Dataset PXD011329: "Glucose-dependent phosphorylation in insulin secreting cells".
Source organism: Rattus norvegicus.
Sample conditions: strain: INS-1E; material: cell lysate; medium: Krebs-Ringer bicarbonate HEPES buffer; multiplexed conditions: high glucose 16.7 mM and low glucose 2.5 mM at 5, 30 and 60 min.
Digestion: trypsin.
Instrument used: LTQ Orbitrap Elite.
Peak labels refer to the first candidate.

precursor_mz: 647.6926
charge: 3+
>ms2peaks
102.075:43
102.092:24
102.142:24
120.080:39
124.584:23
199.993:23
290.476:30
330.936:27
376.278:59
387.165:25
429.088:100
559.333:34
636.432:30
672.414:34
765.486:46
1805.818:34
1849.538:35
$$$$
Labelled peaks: imm F = 120.08; y1+ = 376.28; b3+ = 559.33; y3+ = 636.43; b4+ = 672.41
Sequences that fit: {"[TMT6plex]-IESLM[Oxidation]DEIEFLK[TMT6plex]": "probable"}
Error: -1.2 ppm | From protein: Peripherin (Prph, P21807) | Protein's organism: Rattus norvegicus | Neutral mass: 1940.056 Da